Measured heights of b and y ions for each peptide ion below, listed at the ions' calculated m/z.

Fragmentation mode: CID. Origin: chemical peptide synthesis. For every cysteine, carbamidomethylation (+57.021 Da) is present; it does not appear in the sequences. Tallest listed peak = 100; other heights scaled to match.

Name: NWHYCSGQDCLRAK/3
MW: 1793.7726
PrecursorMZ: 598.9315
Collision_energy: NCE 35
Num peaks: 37
218.150 1 y2
219.598 1 b3++
244.171 1 y4++
301.130 6 b2
324.187 9 y5++
374.251 3 y3
381.145 1 b5++
381.700 2 y6++
424.661 1 b6++
438.188 5 b3
445.729 1 y7++
453.172 1 b7++
474.240 2 y8++
487.335 4 y4
517.756 3 y9++
597.771 1 y10++
601.252 1 b4
647.366 6 y5
654.730 1 b10++
679.303 49 y11++
711.272 1 b11++
747.832 100 y12++
761.282 3 b5
762.393 9 y6
789.322 2 b12++
824.841 3 b13++
840.872 1 y13++
848.314 3 b6
890.451 1 y7
905.336 2 b7
947.473 1 y8
1033.395 1 b8
1034.505 2 y9
1148.421 1 b9
1194.535 1 y10
1308.452 1 b10
1357.599 1 y11

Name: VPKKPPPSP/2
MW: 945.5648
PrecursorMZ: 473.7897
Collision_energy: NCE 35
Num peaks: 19
197.128 3 b2
203.103 1 y2
227.163 1 b4++
300.155 3 y3
324.216 3 b6++
325.223 5 b3
372.742 6 b7++
375.729 14 y7++
397.208 5 y4
416.258 17 b8++
424.255 100 y8++
494.261 25 y5
550.371 1 b5
622.356 8 y6
647.424 1 b6
744.477 2 b7
750.451 22 y7
831.509 10 b8
847.504 1 y8

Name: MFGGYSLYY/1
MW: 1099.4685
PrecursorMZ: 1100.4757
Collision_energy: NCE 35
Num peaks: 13
336.138 1 b3
345.145 3 y2
393.159 1 b4
458.229 1 y3
545.261 3 y4
556.222 16 b5
643.254 9 b6
708.324 4 y5
756.339 64 b7
765.345 2 y6
822.367 13 y7
919.402 100 b8
969.435 2 y8